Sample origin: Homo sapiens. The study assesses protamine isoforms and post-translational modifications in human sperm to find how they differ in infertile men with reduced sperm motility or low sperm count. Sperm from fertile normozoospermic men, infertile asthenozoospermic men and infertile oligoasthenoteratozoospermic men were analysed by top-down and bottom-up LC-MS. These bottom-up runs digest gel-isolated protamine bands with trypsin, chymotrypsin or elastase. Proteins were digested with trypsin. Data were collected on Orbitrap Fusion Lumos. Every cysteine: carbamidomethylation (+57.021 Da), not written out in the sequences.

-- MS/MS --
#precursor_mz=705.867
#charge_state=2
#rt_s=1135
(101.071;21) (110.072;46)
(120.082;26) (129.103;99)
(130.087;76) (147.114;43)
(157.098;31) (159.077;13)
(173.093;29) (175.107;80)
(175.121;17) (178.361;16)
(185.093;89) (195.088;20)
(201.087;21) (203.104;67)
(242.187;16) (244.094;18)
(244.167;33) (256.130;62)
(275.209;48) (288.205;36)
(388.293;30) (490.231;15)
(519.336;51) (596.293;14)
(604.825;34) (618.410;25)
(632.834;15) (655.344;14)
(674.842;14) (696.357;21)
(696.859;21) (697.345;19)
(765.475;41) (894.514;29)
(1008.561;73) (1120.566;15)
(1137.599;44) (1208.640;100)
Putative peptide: TTAENEFVMLKK (99%)
Calculated monoisotopic mass: 1409.7225 Da
Explained intensity: 77%
Bond coverage: 11 of 11
Protein: Keratin, type II cytoskeletal 5 (KRT5, P13647)
Measured neutral mass: 1409.719 Da
Order not shown by the fragments: none
Ions assigned: 120.082 -> imm F, 129.103 -> y1-18, 130.087 -> y1-17, 147.114 -> y1, 173.093 -> TA internal, 175.107 -> a2, 185.093 -> b2-18, 201.087 -> AE internal, 203.104 -> b2, 242.187 -> LK internal, 244.094 -> EN internal, 256.130 -> b3-18, 275.209 -> y2, 388.293 -> y3, 490.231 -> NEFV internal, 519.336 -> y4, 604.825 -> y10^2+, 618.410 -> y5, 655.344 -> y11^2+, 765.475 -> y6, 894.514 -> y7, 1008.561 -> y8, 1120.566 -> y9-17, 1137.599 -> y9, 1208.640 -> y10